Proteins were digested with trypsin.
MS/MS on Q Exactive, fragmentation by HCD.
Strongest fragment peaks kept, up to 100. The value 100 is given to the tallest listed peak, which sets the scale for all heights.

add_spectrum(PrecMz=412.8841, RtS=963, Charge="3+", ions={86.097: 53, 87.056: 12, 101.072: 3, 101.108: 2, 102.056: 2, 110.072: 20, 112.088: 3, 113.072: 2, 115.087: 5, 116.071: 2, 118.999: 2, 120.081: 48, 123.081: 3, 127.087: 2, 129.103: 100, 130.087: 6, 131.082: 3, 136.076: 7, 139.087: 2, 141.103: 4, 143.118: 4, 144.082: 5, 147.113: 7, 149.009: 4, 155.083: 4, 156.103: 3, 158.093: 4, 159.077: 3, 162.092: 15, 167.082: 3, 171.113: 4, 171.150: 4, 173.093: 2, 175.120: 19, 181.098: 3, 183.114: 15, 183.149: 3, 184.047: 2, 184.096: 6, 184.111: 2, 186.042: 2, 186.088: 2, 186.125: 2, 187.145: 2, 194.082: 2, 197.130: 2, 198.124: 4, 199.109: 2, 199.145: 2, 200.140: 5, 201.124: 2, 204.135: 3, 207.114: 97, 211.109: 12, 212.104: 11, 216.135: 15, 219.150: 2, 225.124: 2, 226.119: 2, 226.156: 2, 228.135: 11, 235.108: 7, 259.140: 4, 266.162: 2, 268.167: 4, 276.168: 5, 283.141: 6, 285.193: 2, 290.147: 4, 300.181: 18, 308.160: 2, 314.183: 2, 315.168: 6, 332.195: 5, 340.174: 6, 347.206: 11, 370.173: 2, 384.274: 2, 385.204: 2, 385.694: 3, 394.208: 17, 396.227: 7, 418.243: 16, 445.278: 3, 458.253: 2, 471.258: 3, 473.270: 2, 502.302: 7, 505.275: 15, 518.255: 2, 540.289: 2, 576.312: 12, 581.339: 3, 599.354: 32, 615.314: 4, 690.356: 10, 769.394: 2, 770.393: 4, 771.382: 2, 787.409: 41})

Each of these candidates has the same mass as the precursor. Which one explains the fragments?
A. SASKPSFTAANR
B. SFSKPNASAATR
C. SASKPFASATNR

Candidate B: SFSKPNASAATR. How many b and y ions does each candidate match? 4 for A, 11 for B and 3 for C.

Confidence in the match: confident
Fragment ions: N immonium 87.056 | K immonium 101.108 | R-NH3 immonium 112.088 | F immonium 120.081 | y1-NH3 158.093 | y1 175.120 | a2 207.114 | b2 235.108 | y2-NH3 259.140 | y2 276.168 | int PNA 283.141 | y3 347.206 | int PNAS 370.173 | y8-H2O 2+ 385.204 | y8-NH3 2+ 385.694 | y8 2+ 394.208 | y4 418.243 | y9 2+ 458.253 | y5 505.275 | y6 576.312 | y7 690.356 | y8-H2O 769.394 | y8 787.409
Probable second peptide in the scan: LNPGLQGK, 2+, precursor 413.74. Ions: y1 147.113 | y2 204.135 | b2 228.135 | y3 332.195 | y4 445.278 | y5 502.302 | y6 599.354